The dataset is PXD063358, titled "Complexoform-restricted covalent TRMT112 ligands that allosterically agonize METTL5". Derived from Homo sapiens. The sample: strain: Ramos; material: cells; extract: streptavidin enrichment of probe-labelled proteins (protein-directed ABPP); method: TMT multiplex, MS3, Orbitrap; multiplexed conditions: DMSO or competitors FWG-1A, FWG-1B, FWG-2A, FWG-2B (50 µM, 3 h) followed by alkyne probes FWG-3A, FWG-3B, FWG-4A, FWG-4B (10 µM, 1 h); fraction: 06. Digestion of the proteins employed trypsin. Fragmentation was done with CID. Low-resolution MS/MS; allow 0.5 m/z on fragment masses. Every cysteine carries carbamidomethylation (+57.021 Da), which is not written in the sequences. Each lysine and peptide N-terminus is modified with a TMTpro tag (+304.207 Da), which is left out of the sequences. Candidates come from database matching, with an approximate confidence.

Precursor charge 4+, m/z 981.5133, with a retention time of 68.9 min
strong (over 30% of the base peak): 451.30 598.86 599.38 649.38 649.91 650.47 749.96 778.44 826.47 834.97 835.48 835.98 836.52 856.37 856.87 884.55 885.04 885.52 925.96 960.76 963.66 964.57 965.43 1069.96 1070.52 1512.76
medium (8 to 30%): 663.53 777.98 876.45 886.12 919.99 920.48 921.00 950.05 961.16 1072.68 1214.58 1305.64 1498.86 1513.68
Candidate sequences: {"ICEEETGSTSIQAADSTAVNGSITPTDKK": 0.90}
Mods: only the fixed ones
Mass error: -1.5 ppm
Matched intensity: 21%
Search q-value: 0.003
Protein match: Cytokine-like nuclear factor N-PAC (GLYR1, Q49A26)
Protein's organism: Homo sapiens
Precursor neutral mass: 3922.024 Da
Order not shown by the fragments: I1-T17, G21-I23, P25-K28
Assignments: 649.38: y6²⁺, 598.86: y5²⁺, 884.55: y11²⁺, 834.97: y10²⁺, 451.30: y1, 777.98: y9²⁺, 920.48: y12²⁺